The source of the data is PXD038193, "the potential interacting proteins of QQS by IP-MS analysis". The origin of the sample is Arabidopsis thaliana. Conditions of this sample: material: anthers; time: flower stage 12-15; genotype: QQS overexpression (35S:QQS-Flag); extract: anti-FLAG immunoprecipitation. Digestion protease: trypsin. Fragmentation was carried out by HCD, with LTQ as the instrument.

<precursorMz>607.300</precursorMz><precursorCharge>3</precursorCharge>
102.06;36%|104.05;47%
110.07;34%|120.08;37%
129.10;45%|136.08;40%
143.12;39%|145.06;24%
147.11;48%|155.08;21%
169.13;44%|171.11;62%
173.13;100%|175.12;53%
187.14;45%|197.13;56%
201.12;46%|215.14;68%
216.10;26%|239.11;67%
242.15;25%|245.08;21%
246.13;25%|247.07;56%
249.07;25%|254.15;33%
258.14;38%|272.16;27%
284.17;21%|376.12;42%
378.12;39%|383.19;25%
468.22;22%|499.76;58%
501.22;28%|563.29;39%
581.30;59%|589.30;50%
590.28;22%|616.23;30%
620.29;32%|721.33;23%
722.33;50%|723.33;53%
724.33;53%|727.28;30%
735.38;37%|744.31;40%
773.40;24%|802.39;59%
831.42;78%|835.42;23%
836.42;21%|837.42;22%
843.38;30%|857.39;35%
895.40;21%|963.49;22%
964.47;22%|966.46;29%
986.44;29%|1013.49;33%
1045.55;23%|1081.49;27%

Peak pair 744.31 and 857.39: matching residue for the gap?
Gap of 113.08 observed, consistent with residue mass 113.08 for leucine or isoleucine (L/I).

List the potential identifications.
  THQTLPGVEIQDC[Carbamidomethyl]GHK	99%

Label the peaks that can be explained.
102.06 is imm E, 110.07 is imm H, 129.10 is y1-H2O+, 147.11 is y1+, 239.11 is b2+, 254.15 is internal-PGV, 284.17 is y2+, 383.19 is internal-PGVE, 468.22 is b4+, 501.22 is y4+, 563.29 is b5-H2O+, 581.30 is b5+, 620.29 is y11++, 727.28 is y6-NH3+, 735.38 is b7+, 744.31 is y6+, 857.39 is y7+, 963.49 is b9+, 986.44 is y8+

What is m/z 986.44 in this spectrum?
m/z 986.44 is y8+: the last 8 residues (EIQDCGHK), charge 1+.

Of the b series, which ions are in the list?
b2, b4, b5, b7 and b9.

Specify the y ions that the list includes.
y1, y2, y4, y6, y7, y8 and y11.